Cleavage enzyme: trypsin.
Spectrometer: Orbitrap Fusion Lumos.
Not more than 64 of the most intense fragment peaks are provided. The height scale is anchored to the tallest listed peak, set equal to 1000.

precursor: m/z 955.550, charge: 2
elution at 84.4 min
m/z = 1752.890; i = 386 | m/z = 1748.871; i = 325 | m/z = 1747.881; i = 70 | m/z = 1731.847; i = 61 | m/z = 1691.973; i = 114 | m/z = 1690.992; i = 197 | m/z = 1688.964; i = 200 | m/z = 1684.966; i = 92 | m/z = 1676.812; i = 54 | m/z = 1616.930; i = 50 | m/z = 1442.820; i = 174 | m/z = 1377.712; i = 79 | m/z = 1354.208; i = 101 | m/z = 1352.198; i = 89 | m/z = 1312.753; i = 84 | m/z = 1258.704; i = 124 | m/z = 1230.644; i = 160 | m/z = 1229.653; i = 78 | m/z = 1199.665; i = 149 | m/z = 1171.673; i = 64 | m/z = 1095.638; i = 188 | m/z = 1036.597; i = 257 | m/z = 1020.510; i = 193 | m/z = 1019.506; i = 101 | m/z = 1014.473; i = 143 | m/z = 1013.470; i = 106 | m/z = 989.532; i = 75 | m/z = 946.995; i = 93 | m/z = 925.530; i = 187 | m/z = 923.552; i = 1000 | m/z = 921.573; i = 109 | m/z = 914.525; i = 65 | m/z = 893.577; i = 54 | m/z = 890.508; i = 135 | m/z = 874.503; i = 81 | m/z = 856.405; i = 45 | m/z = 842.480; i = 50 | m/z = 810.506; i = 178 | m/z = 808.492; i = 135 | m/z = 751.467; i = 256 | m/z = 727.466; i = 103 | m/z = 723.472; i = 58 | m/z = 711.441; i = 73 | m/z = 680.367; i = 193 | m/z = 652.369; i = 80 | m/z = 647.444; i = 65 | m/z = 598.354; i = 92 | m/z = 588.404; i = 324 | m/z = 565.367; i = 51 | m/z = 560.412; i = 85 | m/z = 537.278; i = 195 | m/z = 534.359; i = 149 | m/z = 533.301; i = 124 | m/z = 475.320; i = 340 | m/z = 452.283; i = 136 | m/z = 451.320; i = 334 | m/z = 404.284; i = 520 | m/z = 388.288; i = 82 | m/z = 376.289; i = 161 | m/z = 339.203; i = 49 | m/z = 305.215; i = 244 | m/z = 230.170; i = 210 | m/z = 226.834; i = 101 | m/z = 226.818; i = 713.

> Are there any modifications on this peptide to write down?
Yes. Present: a TMTpro tag on the N-terminus, oxidation on M10 and a TMTpro tag on K11.

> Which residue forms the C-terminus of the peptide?
Lysine, symbol K.

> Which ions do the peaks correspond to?
y(1)+ = 451.320, y(2)+ = 598.354, y(3)+ = 711.441, y(4)+ = 874.503, y(5)+ = 989.532, b(1)+ = 404.284, b(2)+ = 475.320, b(3)+ = 588.404, b(4)+ = 751.467, b(5)+ = 808.492, b(6)+ = 921.573, b(7)+ = 1036.597, b(8)+ = 1199.665, b(9)+ = 1312.753, y(2)-CH4SO+ = 534.359, y(3)-CH4SO+ = 647.444, y(4)-CH4SO+ = 810.506, y(5)-CH4SO+ = 925.530, y(7)-CH4SO+ = 1095.638, y(8)-CH4SO+ = 1258.704, y(10)-CH4SO+ = 1442.820, a(1)+ = 376.289, a(3)+ = 560.412, a(4)+ = 723.472, a(6)+ = 893.577, a(8)+ = 1171.673, prec-CH4SO++ = 923.552, tag ion = 305.215

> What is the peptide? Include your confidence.
(tmtpro)-VALYGIDYLM(ox)K(tmtpro)
How sure: 0.99
Another precursor seems to contribute: (tmtpro)-GGNFPLPLQFNNMR (2+, m/z 955.01): b(3)+ = 533.301, b(4)+ = 680.367, b(6)+ = 890.508, y(8)+ = 1019.506, y(10)+ = 1229.653